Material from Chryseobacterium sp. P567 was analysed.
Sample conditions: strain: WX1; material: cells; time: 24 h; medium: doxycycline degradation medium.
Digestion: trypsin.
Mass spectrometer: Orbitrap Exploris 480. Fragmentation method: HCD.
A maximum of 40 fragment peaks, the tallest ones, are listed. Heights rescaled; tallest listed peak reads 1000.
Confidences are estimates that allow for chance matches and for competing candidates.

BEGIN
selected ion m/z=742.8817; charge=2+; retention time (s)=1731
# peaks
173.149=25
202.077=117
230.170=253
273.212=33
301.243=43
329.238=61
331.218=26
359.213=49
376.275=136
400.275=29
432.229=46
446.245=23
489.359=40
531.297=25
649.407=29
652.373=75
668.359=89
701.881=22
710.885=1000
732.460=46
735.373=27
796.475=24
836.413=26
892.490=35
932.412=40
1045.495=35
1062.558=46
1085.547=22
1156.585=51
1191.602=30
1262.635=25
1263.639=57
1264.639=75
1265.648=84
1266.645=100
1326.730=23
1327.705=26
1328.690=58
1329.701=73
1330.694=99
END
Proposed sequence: [+229.1629]-ESM[+15.9949]C[+57.0215]GWLK[+229.1629] (90%)
Mods: a TMT 6/10/11-plex tag on the N-terminus, oxidation on M3, carbamidomethylation on C4 and a TMT 6/10/11-plex tag on K8
Elemental formula: C59[13C]8H107N13[15N]2O18S2
Theoretical neutral mass: 1483.7569 Da
Precursor error: -5.4 ppm
Intensity explained: 55%
Backbone bonds with an ion: 6 of 7
Observed mass: 1483.749 Da
Residues the ladder does not order: G5-W6
Explained peaks: intact tag at 230.170 | a_1 at 331.218 | b_1 at 359.213 | y_1 at 376.275 | b_2 at 446.245 | y_2 at 489.359 | precursor-CH4SO(2+) at 710.885 | y_4 at 732.460 | y_5 at 892.490 | b_6-CH4SO at 932.412 | b_7-CH4SO at 1045.495 | y_7-CH4SO at 1062.558